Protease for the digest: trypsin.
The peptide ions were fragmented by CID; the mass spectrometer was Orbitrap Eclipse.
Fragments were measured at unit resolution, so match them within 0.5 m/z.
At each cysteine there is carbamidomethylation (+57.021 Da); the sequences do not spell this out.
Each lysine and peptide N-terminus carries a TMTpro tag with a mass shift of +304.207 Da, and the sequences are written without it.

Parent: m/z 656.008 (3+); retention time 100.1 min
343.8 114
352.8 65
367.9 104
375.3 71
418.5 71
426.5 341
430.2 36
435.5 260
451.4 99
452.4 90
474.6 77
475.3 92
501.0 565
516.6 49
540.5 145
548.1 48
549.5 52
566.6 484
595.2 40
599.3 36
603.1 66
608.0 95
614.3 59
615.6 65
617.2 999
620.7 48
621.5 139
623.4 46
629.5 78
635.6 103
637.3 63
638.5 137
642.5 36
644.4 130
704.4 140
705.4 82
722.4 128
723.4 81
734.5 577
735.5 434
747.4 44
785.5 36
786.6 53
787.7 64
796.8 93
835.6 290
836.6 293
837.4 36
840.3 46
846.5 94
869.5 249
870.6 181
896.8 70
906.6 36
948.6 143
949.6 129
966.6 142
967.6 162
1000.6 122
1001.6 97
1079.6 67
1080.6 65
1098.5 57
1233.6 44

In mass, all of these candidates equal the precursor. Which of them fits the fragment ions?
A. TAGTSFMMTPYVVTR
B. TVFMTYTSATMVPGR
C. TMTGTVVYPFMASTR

Pick A, TAGTSFMMTPYVVTR. Number of matched b and y ions: 13 for A, 0 for B and 2 for C.

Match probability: 99%
Annotated peaks: 367.9 y(6)++ | 375.3 y(3) | 418.5 y(7)++ | 435.5 b(6)++ | 501.0 b(7)++ | 540.5 y(9)-H2O++ | 549.5 y(9)++ | 566.6 b(8)++ | 608.0 b(9)-H2O++ | 617.2 b(9)++ | 635.6 b(4) | 637.3 y(5) | 704.4 b(5)-H2O | 705.4 b(5)-H2O iso1 | 722.4 b(5) | 734.5 y(6) | 796.8 b(12)++ | 835.6 y(7) | 869.5 b(6) | 948.6 y(8)-H2O | 966.6 y(8) | 1000.6 b(7) | 1001.6 b(7) iso1 | 1079.6 y(9)-H2O